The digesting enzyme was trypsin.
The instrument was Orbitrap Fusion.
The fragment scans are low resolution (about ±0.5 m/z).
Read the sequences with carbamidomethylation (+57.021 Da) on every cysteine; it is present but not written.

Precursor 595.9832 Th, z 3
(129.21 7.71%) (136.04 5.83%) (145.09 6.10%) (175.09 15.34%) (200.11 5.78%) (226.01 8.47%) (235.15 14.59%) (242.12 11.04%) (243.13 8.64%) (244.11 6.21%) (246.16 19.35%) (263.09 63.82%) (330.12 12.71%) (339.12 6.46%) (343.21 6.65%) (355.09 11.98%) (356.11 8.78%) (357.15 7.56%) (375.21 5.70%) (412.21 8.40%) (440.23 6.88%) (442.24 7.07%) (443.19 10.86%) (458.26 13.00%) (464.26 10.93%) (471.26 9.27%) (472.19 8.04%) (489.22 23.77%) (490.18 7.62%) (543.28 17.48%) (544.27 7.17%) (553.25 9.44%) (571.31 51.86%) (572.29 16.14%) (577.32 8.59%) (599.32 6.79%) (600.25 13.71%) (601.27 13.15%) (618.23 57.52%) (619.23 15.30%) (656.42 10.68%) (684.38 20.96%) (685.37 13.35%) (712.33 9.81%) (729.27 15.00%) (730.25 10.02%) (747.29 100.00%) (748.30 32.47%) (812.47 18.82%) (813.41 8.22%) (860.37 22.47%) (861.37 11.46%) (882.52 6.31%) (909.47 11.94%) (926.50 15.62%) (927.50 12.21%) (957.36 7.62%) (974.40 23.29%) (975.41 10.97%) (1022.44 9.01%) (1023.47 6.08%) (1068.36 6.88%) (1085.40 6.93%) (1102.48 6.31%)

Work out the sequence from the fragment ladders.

The precursor m/z of 595.9832 at charge 3+ translates to a neutral mass of 1784.928 Da.

Start at 19.018 (water plus a proton) and follow the y series from the C-terminus:
y1 175.09: +156.07 = R
y2 246.16: +71.07 = A
y3 375.21: +129.05 = E
y4 489.22: +114.01 = N
y5 618.23: +129.01 = E
y6 747.29: +129.06 = E
y7 860.37: +113.08 = L/I
y8 974.40: +114.03 = N
y9 1102.48: +128.08 = K/Q
The whole peptide (MH+) lies 683.46 above the last y ion, matching an open gap

The b series is read from the N-terminus and starts from a proton (1.007):
b2 242.12: +241.11 = a gap that fits K/Q + L/I (order open)
b3 343.21: +101.09 = T
b4 458.26: +115.05 = D
b5 571.31: +113.05 = L/I
b6 684.38: +113.07 = L/I
b7 812.47: +128.09 = K/Q
b8 926.50: +114.03 = N

Partial sequence: [241.11 Da]TDLL(K/Q)NLEENEAR. Mass does not tell L from I, so L stands for either.

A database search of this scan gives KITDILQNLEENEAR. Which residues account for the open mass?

- KI: calculated 241.179, observed 241.11
Peptide mass: 1784.927 Da (calculated).

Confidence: 0.99
Marked peaks: y(1) 175.09 | b(2) 242.12 | y(2) 246.16 | b(3) 343.21 | y(3) 375.21 | b(4)-H2O 440.23 | b(4) 458.26 | b(8)++ 464.26 | y(4) 489.22 | y(4) M+1 490.18 | b(5)-H2O 553.25 | b(5) 571.31 | b(5) M+1 572.29 | y(10)-H2O++ 599.32 | y(5)-H2O 600.25 | y(5) 618.23 | y(5) M+1 619.23 | a(6) or y(11)-NH3++ 656.42 | b(6) 684.38 | y(6)-H2O 729.27 | y(6) 747.29 | y(6) M+1 748.30 | b(7) 812.47 | b(7) M+1 813.41 | y(7) 860.37 | y(7) M+1 861.37 | b(8)-NH3 909.47 | b(8) 926.50 | y(8)-NH3 957.36 | y(8) 974.40 | y(8) M+1 975.41 | y(9)-NH3 1085.40 | y(9) 1102.48